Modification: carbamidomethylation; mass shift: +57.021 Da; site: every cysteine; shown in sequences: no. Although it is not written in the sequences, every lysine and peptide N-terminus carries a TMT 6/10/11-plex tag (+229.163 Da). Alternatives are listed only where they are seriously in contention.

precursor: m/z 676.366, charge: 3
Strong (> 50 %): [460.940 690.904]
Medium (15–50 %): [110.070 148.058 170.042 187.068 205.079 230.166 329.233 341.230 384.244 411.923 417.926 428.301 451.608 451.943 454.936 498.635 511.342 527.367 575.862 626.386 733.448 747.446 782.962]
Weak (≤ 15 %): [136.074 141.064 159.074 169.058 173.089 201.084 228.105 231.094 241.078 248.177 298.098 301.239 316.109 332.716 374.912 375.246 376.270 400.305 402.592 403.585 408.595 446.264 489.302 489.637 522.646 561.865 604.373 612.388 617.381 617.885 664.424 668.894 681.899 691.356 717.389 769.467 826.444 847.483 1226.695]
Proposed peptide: VVVHKETELAEEGE (very strong)
Elemental formula: C83[13C]8H149N19[15N]2O30; Calculated monoisotopic mass: 2026.0988 Da; Share of listed intensity explained: 56%; Cleavages seen: 13 of 13; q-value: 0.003; Neutral mass: 2026.076 Da
Ion assignments:
imm(H): 110.070
y_1: 148.058
int AE-CO: 173.089
y_2-H2O: 187.068
int AE: 201.084
y_2: 205.079
cleaved tag: 230.166
int ET: 231.094
a_1: 301.239
y_3-H2O: 316.109
b_1: 329.233
b_4 2+: 332.716
a_2: 400.305
b_2: 428.301
b_5 2+: 511.342
b_3: 527.367
b_6 2+: 575.862
b_7-H2O 2+: 617.381
b_7-H2O 2+ isotope: 617.885
b_7 2+: 626.386
b_4: 664.424
b_8-H2O 2+: 681.899
b_8 2+: 690.904
int KETE: 717.389
b_9 2+: 747.446
b_10 2+: 782.962
b_11 2+: 847.483

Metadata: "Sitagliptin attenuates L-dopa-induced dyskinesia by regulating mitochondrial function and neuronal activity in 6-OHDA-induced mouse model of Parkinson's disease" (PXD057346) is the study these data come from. Organism of origin: Mus musculus. Conditions of this sample: run type: fraction series; material: striatum; mixed conditions: vehicle + L-dopa and sitagliptin + L-dopa; fraction: fraction 09. Cleaved with trypsin. The mass spectrometer used was Orbitrap Exploris 240, with HCD as the fragmentation method.